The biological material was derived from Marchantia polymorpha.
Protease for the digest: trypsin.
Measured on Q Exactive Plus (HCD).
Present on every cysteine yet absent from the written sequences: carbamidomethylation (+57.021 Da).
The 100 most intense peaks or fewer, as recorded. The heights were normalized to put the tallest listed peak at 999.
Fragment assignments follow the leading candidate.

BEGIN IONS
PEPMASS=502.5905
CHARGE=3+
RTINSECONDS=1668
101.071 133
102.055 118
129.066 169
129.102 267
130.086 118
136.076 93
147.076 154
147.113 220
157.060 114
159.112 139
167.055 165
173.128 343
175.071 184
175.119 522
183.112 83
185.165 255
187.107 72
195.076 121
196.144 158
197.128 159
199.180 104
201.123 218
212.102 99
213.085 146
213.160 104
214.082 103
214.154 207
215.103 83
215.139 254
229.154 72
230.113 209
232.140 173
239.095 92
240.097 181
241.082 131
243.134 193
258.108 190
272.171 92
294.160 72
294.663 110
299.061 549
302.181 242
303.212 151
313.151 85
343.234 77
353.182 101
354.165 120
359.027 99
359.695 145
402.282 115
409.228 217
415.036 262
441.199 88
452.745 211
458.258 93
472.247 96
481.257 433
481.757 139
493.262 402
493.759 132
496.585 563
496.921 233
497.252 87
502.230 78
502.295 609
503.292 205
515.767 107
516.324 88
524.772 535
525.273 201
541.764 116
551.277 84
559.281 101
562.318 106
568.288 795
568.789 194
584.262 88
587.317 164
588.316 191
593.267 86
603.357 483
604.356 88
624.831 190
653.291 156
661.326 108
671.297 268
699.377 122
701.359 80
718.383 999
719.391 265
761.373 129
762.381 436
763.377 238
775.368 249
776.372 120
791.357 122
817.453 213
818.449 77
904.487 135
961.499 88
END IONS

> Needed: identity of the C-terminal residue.
R, that is, arginine.

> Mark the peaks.
y1 175.119
y2 303.212
y3 402.282
y4 516.324
y5 603.357
y5^2 302.181
y6 718.383
y6^2 359.695
y7 817.453
y7^2 409.228
y8 904.487
y8^2 452.745
y9 961.499
y9^2 481.257
y10^2 524.772
y11^2 568.288
y12^2 624.831
b2 258.108
y6-17 701.359
y9-18^2 472.247
y10-18^2 515.767
y11-18^2 559.281
b2-18 240.097
b2-17 241.082
b3-18 353.182
b3-17 354.165
b4-17 441.199
b6-18 584.262
b7-18 671.297
a1 101.071
a2 230.113
precursor-18^3 496.585
internal SS-28 147.076
internal SS-18 157.060
internal SV-28 159.112
internal LS-28 173.128
internal SS 175.071
internal LS-18 183.112
internal SV 187.107
internal LS 201.123
internal VD 215.103
internal EL-28 215.139
internal EL 243.134
Imm-E 102.055
y9^2 isotope 481.757
precursor-18^3 isotope 496.921
precursor-18^3 2nd isotope 497.252
y10^2 isotope 525.273
y11^2 isotope 568.789
y5 isotope 604.356
y6 isotope 719.391
y7 isotope 818.449

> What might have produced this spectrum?
QELSSGSVDSNVKR
Est. probability: 99%